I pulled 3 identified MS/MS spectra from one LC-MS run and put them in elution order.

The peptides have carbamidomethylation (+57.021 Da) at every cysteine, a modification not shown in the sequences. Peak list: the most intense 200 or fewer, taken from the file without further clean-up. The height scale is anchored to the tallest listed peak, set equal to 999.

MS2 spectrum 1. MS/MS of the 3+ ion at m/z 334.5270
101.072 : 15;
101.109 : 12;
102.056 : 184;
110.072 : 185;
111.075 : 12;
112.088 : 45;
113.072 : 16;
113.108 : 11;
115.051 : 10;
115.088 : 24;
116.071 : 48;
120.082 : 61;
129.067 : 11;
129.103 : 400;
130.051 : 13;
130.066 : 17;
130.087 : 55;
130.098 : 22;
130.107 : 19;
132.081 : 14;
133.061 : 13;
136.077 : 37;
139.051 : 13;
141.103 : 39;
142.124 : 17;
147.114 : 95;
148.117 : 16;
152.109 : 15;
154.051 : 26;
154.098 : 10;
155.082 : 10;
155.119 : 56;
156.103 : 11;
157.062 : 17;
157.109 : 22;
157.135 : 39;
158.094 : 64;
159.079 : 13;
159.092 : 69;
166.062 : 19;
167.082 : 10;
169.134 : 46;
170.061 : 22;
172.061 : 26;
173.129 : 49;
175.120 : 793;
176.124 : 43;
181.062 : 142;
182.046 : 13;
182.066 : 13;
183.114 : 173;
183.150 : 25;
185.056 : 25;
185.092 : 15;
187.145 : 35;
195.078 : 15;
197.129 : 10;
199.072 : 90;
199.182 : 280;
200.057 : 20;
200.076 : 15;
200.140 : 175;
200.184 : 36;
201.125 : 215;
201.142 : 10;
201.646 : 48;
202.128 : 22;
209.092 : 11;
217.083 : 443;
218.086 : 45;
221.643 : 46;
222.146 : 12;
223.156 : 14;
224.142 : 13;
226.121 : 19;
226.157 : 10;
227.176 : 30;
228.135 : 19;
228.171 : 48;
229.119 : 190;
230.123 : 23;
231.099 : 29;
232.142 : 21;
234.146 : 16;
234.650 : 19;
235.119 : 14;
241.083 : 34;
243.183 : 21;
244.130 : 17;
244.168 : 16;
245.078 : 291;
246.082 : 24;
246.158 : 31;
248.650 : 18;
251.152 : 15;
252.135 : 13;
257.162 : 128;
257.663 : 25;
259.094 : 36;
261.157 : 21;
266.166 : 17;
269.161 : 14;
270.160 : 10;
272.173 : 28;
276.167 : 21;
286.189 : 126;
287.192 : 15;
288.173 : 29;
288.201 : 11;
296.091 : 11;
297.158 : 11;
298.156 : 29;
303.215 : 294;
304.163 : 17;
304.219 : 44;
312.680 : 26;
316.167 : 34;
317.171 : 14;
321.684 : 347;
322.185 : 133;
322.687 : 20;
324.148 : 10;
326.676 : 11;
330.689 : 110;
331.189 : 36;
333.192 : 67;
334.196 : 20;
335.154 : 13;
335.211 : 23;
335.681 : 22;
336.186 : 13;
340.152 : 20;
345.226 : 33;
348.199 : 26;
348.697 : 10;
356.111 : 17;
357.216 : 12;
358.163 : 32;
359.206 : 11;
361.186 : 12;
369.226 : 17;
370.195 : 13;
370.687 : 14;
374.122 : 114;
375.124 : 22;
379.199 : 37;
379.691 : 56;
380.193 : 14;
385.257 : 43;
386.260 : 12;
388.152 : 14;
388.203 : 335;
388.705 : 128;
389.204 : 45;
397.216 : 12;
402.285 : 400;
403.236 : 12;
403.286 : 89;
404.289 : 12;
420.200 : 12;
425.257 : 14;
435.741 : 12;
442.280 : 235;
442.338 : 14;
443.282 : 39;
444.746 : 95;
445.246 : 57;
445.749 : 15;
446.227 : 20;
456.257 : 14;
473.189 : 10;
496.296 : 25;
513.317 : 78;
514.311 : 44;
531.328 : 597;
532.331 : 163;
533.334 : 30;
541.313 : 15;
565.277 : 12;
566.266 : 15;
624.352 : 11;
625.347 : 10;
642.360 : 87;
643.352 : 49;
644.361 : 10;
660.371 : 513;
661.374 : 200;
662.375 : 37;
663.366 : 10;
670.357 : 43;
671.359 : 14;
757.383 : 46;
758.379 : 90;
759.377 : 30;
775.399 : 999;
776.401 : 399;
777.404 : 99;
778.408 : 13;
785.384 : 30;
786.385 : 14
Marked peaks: 175.120 y1 +R; 303.215 y2 +K; 152.109 y2²⁺; 402.285 y3 +V; 201.646 y3²⁺; 531.328 y4 +E; 266.166 y4²⁺; 660.371 y5 +E; 330.689 y5²⁺; 775.399 y6 +D; 388.203 y6²⁺; 444.746 y7²⁺ +I; 227.176 b2 +II; 157.109 y1-H2O; 158.094 y1-NH3; 286.189 y2-NH3; 385.257 y3-NH3; 513.317 y4-H2O; 257.162 y4-H2O²⁺; 642.360 y5-H2O; 321.684 y5-H2O²⁺; 757.383 y6-H2O; 758.379 y6-NH3; 379.199 y6-H2O²⁺; 379.691 y6-NH3²⁺; 435.741 y7-H2O²⁺; 199.182 a2; 201.125 internal ID-CO; 217.083 internal DE-CO; 228.171 internal VK; 229.119 internal ID; 231.099 internal EE-CO; 241.083 internal EE-H2O; 245.078 internal DE; 259.094 internal EE; 340.152 internal IDE-H2O; 356.111 internal DEE-H2O; 357.216 internal EVK; 358.163 internal IDE; 374.122 internal DEE; 473.189 internal DEEV; 101.109 imm(K); 102.056 imm(E); 112.088 imm(R-NH3); 176.124 y1 isotope; 202.128 internal ID-CO isotope; 218.086 internal DE-CO isotope; 230.123 internal ID isotope; 246.082 internal DE isotope; 257.663 y4-H2O²⁺ isotope; 287.192 y2-NH3 isotope; 304.219 y2 isotope; 322.185 y5-H2O²⁺ isotope; 322.687 y5-H2O²⁺ 2nd isotope; 331.189 y5²⁺ isotope; 375.124 internal DEE isotope; 380.193 y6-NH3²⁺ isotope; 386.260 y3-NH3 isotope; 388.705 y6²⁺ isotope; 389.204 y6²⁺ 2nd isotope; 403.286 y3 isotope; 404.289 y3 2nd isotope; 445.246 y7²⁺ isotope; 445.749 y7²⁺ 2nd isotope; 532.331 y4 isotope; 533.334 y4 2nd isotope; 661.374 y5 isotope; 662.375 y5 2nd isotope; 759.377 y6-NH3 isotope; 776.401 y6 isotope; 777.404 y6 2nd isotope; 778.408 y6 3rd isotope
Ranking:
#1 IIDEEVKR	almost certain, 99%
Intensity explained: 70%; Source protein: AAA family ATPase (AFG3, Q5AJC2); Position in protein: 698-705; Precursor neutral mass: 1000.559 Da; Order not shown by the fragments: none

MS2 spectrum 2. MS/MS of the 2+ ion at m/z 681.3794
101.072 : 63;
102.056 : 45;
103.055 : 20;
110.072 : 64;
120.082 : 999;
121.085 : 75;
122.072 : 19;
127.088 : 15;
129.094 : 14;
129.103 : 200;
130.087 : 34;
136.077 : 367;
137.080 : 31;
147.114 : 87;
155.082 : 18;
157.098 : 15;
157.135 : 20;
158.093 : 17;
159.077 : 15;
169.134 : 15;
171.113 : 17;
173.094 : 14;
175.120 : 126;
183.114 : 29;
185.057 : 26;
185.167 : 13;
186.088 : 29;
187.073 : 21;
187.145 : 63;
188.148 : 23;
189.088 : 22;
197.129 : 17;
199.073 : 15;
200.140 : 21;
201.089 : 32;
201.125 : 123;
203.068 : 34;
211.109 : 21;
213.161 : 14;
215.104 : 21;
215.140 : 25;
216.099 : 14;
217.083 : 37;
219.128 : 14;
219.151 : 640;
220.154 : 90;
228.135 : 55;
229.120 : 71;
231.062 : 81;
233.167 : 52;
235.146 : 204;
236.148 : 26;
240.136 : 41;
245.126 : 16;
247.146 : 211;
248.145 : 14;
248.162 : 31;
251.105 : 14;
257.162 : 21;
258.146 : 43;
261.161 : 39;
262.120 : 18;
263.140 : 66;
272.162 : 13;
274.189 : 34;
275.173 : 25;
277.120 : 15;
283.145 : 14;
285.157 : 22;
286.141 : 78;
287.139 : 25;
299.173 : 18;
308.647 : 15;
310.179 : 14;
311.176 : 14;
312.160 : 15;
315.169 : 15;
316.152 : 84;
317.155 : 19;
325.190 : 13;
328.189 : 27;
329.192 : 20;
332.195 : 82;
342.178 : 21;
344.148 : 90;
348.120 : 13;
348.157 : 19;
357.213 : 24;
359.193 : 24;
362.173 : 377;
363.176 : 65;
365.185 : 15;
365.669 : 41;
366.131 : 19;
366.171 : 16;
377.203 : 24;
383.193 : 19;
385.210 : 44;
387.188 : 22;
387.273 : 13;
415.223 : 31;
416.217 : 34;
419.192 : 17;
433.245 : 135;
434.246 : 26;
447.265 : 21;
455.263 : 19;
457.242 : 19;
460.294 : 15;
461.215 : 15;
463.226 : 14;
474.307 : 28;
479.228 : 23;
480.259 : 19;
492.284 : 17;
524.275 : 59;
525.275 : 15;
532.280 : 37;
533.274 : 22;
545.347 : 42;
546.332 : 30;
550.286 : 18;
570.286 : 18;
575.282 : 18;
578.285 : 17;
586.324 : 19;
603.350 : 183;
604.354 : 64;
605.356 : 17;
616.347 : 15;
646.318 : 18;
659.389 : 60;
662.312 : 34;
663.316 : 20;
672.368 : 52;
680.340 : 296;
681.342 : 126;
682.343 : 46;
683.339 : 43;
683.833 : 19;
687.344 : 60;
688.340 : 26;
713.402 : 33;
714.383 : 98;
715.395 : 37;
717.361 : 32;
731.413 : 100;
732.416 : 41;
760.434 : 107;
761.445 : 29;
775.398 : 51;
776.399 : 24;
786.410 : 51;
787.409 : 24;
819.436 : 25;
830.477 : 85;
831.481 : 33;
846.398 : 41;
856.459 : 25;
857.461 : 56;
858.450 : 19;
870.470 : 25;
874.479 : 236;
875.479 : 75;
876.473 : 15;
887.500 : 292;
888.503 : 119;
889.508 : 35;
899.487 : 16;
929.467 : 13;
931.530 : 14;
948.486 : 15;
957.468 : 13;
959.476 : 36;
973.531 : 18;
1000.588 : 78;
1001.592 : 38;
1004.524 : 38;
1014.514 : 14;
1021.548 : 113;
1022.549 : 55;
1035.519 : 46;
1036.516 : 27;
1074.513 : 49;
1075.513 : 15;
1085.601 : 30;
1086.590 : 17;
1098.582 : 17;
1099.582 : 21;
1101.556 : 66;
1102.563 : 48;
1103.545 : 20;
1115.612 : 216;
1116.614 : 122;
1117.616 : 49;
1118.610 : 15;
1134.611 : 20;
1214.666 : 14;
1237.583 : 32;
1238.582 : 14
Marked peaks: 147.114 y1 +K; 275.173 y2 +Q; 332.195 y3 +G; 433.245 y4 +T; 546.332 y5 +L; 603.350 y6 +G; 731.413 y7 +Q; 830.477 y8 +V; 887.500 y9 +G; 1000.588 y10 +L; 1115.612 y11 +D; 247.146 b2 +FV; 362.173 b3 +D; 532.280 b5 +LG; 129.103 y1-H2O; 130.087 y1-NH3; 257.162 y2-H2O; 258.146 y2-NH3; 315.169 y3-NH3; 416.217 y4-NH3; 586.324 y6-NH3; 713.402 y7-H2O; 714.383 y7-NH3; 870.470 y9-NH3; 492.284 y10-NH3²⁺; 1098.582 y11-NH3; 219.151 a2; 672.368 precursor-H2O²⁺; 157.098 internal GV; 158.093 internal QG-CO; 159.077 internal TG; 171.113 internal LG; 186.088 internal QG; 187.145 internal LT-CO; 197.129 internal LT-H2O; 200.140 internal VQ-CO; 201.125 internal DL-CO; 215.104 internal VD; 215.140 internal LT; 228.135 internal VQ; 229.120 internal DL; 272.162 internal GLT; 285.157 internal GVQ; 286.141 internal DLG; 287.139 internal TGQ; 299.173 internal QGL; 328.189 internal VDL; 342.178 internal GVQG; 385.210 internal VDLG; 101.072 imm(Q); 120.082 imm(F); 121.085 imm(F) isotope; 220.154 a2 isotope; 363.176 b3 isotope; 434.246 y4 isotope; 604.354 y6 isotope; 605.356 y6 2nd isotope; 732.416 y7 isotope; 831.481 y8 isotope; 888.503 y9 isotope; 889.508 y9 2nd isotope; 1001.592 y10 isotope; 1099.582 y11-NH3 isotope; 1116.614 y11 isotope; 1117.616 y11 2nd isotope; 1118.610 y11 3rd isotope
Ranking:
#1 FVDLGVQGLTGQK	almost certain, 99%
Intensity explained: 53%; Precursor neutral mass: 1360.744 Da; Order not shown by the fragments: F1-V2

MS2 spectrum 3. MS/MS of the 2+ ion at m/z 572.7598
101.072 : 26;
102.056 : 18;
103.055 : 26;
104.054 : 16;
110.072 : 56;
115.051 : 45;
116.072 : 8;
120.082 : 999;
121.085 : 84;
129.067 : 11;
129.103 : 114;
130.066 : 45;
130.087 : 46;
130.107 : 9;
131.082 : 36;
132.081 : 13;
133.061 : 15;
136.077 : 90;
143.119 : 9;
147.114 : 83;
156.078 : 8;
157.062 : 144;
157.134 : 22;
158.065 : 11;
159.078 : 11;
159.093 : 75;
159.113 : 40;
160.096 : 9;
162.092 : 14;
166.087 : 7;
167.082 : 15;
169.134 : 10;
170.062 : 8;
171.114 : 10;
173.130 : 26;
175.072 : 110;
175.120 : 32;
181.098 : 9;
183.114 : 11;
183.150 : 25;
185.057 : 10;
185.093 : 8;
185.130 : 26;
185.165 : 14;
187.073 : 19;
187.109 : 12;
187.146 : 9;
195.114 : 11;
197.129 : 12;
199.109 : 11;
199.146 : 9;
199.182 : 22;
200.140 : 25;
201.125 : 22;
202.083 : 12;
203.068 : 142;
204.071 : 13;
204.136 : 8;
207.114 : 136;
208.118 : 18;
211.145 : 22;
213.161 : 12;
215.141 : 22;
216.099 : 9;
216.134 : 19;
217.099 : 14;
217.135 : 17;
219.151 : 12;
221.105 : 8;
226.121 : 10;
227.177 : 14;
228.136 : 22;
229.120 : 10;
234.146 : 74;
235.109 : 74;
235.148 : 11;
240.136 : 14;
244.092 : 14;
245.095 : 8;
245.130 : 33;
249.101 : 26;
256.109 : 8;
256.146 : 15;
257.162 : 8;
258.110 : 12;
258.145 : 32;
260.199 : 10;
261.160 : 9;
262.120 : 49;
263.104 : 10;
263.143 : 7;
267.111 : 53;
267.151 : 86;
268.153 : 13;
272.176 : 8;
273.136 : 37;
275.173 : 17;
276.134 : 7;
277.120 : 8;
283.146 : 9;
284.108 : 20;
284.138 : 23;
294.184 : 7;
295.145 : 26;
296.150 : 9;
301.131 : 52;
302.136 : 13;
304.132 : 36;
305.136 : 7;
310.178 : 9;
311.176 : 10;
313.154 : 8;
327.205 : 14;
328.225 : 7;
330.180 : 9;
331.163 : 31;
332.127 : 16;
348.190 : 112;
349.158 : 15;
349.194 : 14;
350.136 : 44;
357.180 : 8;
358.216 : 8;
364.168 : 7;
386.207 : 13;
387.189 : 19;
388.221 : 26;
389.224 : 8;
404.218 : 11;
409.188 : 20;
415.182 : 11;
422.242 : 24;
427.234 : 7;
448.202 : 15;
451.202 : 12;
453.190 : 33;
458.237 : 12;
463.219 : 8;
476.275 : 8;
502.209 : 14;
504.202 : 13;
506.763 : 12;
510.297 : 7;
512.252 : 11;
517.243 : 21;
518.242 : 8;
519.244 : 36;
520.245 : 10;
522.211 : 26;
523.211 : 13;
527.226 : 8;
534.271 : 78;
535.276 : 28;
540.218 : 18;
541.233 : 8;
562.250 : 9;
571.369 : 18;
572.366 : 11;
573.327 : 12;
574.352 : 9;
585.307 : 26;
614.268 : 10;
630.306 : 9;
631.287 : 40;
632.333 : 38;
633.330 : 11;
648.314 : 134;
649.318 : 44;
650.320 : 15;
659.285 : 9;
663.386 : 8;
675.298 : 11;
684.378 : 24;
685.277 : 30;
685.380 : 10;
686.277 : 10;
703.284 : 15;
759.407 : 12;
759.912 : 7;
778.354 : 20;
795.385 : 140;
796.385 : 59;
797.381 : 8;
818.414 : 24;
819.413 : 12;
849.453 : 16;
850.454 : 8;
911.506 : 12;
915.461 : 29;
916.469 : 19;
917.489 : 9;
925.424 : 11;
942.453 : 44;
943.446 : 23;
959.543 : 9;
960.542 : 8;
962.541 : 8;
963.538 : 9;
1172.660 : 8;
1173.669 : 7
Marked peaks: 147.114 y1 +K; 234.146 y2 +S; 348.190 y3 +N; 534.271 y4 +W; 648.314 y5 +N; 795.385 y6 +F; 942.453 y7 +F; 203.068 b2 +SD; 350.136 b3 +F; 129.103 y1-H2O; 130.087 y1-NH3; 216.134 y2-H2O; 330.180 y3-H2O; 331.163 y3-NH3; 517.243 y4-NH3; 630.306 y5-H2O; 631.287 y5-NH3; 778.354 y6-NH3; 925.424 y7-NH3; 463.219 y7-NH3²⁺; 185.057 b2-H2O; 332.127 b3-H2O; 175.072 a2; 202.083 internal NS; 235.109 internal DF-CO; 262.120 internal FN; 263.104 internal DF; 267.151 internal FF-CO; 273.136 internal NW-CO; 295.145 internal FF; 301.131 internal NW; 409.188 internal FFN; 448.202 internal FNW; 502.209 internal NWNS; 120.082 imm(F); 159.093 imm(W); 121.085 imm(F) isotope; 130.107 y1-H2O isotope; 160.096 imm(W) isotope; 204.071 b2 isotope; 235.148 y2 isotope; 268.153 internal FF-CO isotope; 296.150 internal FF isotope; 302.136 internal NW isotope; 349.194 y3 isotope; 535.276 y4 isotope; 649.318 y5 isotope; 650.320 y5 2nd isotope; 796.385 y6 isotope; 797.381 y6 2nd isotope
Ranking:
#1 SDFFNWNSK	almost certain, 99%
Intensity explained: 54%; Precursor neutral mass: 1143.505 Da; Order not shown by the fragments: S1-D2

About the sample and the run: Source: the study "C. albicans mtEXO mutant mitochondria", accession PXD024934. The sample was prepared from Candida albicans. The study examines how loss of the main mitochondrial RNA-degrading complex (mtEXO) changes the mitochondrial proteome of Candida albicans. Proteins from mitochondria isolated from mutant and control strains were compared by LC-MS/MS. Experimental condition: material: isolated mitochondria; extract: FASP trypsin digest. The sample was digested using trypsin. Data were collected with HCD fragmentation on LTQ Orbitrap Elite.